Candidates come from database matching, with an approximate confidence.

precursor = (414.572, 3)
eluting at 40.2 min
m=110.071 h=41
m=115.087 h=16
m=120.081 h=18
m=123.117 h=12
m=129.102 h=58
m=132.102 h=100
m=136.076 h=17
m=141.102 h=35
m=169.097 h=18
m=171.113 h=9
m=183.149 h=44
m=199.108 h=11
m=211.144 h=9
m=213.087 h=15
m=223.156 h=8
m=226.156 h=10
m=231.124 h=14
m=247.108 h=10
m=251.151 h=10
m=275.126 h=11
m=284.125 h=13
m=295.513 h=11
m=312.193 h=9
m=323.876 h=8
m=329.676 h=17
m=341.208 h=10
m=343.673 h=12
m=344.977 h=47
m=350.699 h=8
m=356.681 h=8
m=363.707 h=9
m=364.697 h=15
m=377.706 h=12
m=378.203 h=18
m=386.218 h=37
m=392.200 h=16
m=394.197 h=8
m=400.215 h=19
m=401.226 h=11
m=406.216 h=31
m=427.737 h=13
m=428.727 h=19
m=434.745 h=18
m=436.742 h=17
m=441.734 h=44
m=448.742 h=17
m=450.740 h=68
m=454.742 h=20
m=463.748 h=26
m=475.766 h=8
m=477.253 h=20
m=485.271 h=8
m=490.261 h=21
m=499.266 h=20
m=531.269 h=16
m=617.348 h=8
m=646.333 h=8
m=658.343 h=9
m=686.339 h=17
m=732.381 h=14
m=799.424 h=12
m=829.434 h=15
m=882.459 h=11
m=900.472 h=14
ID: APDKHHITPLL
Assignment confidence: near certain
Mods: none
Molecular formula: C57H92N16O15
Backbone bonds with an ion: 7 of 10
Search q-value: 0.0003
Species: Homo sapiens
Measured neutral mass: 1240.694 Da
Stretches of unproven order: A1-P2, K4-H6
Interpreted peaks: 110.071 immonium H, 132.102 y1, 141.102 a2, 169.097 b2, 284.125 b3, 312.193 int(ITP), 343.673 b6(2+), 400.215 b7(2+), 441.734 b8-18(2+), 450.740 b8(2+), 490.261 b9-18(2+), 499.266 b9(2+), 531.269 b5-18, 658.343 a6, 686.339 b6, 799.424 b7, 882.459 b8-18, 900.472 b8

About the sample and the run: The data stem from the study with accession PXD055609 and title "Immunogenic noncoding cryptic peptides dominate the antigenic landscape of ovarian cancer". The sample analysed here came from Homo sapiens. The study asks whether HLA class I presents immunogenic cryptic peptides from noncoding genomic regions in ovarian cancer. HLA-I immunopeptidomics combined with RNA sequencing was applied to five metastatic ovarian tumors, and prioritized cryptic peptides were tested for stimulation of autologous CD8+ T cells. Recorded for this sample: clinical group: metastatic ovarian cancer; extract: HLA class I immunopeptidome. The experiment did not involve protease digestion of the sample. Mass spectrometer: Orbitrap Eclipse. Fragmentation method: HCD.